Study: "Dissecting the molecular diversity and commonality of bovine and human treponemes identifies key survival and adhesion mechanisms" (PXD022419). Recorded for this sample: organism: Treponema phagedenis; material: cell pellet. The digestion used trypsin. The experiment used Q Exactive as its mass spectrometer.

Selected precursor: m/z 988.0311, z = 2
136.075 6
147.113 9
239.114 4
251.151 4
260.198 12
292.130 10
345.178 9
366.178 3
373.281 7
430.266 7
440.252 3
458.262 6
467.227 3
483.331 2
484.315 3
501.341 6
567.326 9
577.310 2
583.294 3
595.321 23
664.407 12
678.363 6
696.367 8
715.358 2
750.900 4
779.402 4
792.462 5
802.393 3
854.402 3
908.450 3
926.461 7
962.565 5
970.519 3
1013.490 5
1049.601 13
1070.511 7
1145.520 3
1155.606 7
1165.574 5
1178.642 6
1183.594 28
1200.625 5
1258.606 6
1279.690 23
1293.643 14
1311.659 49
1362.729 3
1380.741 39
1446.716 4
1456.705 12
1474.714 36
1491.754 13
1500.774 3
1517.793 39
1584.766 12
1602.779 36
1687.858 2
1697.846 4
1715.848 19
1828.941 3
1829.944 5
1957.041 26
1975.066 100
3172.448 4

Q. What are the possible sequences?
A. KTDIHTTESGLQYQIIK
ID confidence: 0.99

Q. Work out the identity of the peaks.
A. 1311.659 = b12 | 1517.793 = y13 | 1380.741 = y12 | 1602.779 = b14 | 1474.714 = b13 | 1183.594 = b11 | 1279.690 = y11 | 595.321 = b5 | 1715.848 = b15 | 1293.643 = b12-H2O | 1049.601 = y9 | 1584.766 = b14-H2O | 664.407 = y5 | 260.198 = y2 | 1456.705 = b13-H2O | 292.130 = int QY | 147.113 = y1 | 345.178 = b3 | 567.326 = a5 | 696.367 = b6 | 1070.511 = b10 | 373.281 = y3 | 1155.606 = a11 | 926.461 = b8 | 430.266 = a4 | 501.341 = y4 | 678.363 = b6-H2O | 1178.642 = y10 | 458.262 = b4 | 136.075 = Imm-Y | 792.462 = y6 | 1829.944 = y16-NH3 | 1165.574 = b11-H2O | 962.565 = y8 | 1013.490 = b9 | 1697.846 = b15-H2O | 251.151 = int IH | 1446.716 = a13 | 779.402 = b7-H2O | 239.114 = int HT | 467.227 = int TDIH | 1362.729 = y12-H2O | 1828.941 = b16 | 484.315 = y4-NH3 | 908.450 = b8-H2O | 583.294 = b11-H2O^2 | 366.178 = int DIH | 1500.774 = y13-NH3 | 440.252 = b4-H2O | 1687.858 = a15 | 483.331 = y4-H2O | 577.310 = b5-H2O

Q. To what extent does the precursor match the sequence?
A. Taking 988.0284 as the calculated m/z, the error equals +2.8 ppm.

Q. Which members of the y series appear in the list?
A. y1, y2, y3, y4, y5, y6, y8, y9, y10, y11, y12 and y13.

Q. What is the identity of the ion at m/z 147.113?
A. The ion observed at m/z 147.113 is y1. It represents the last residue (K), charge 1+.

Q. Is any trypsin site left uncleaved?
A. 1, after K1.